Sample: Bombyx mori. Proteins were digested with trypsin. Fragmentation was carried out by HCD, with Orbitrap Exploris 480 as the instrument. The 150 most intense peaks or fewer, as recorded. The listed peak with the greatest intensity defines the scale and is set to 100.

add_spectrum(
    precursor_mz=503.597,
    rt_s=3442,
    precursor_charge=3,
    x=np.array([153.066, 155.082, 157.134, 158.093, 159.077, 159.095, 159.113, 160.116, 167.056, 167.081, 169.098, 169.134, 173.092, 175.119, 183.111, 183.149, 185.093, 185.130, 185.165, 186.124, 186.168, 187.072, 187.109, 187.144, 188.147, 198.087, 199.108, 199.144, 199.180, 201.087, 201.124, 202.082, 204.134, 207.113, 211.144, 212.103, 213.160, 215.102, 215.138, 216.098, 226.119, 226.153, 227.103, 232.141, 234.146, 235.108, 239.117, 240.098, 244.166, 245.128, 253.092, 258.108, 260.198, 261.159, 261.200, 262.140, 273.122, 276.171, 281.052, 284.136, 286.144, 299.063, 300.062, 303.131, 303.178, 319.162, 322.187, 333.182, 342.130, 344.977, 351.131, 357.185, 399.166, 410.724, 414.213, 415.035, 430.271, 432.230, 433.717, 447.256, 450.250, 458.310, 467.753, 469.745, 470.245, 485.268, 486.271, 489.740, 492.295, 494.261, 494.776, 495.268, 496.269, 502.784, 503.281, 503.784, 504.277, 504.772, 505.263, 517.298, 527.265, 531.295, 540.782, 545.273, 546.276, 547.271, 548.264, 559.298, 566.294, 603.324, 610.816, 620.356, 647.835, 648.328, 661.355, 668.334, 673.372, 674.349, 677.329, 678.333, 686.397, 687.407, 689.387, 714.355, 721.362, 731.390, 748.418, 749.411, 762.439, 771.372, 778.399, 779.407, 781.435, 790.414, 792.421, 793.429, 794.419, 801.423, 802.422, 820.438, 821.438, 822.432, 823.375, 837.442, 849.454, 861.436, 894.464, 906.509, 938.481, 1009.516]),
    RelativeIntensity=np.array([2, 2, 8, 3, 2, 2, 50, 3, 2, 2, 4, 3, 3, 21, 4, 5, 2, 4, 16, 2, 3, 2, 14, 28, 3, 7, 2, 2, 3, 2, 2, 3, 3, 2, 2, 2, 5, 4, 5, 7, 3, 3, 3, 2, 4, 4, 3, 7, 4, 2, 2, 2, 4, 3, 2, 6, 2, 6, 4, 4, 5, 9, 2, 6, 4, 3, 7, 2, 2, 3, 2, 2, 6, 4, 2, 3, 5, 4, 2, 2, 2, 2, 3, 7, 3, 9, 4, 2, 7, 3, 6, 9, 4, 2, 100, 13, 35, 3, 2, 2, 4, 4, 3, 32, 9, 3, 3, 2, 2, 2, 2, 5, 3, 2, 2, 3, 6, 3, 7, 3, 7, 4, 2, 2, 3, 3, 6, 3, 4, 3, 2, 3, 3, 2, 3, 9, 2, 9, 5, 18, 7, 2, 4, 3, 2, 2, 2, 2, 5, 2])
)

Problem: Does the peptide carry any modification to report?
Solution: Negative.

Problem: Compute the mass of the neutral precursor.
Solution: 1507.769 Da, which is the difference m/z − 1.00728 multiplied by 3.

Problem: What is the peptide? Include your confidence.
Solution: TLDVAAHDGQLNVR
Confidence: 0.90
Competing matches: none

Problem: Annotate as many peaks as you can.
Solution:
y1	175.119
y6	686.397
y7	801.423
y8	938.481
y8(2+)	469.745
y9	1009.516
y9(2+)	505.263
y10(2+)	540.782
y12(2+)	647.835
b2	215.138
y1-NH3	158.093
a2	187.144
a2+i	188.147
y8(2+)+i	470.245
y7+i	802.422
Looks chimeric with: GSALC[+57.0215]ALEGK [z=2] - y2 204.134, b3 216.098, y5 517.298, y6 677.329, y7 790.414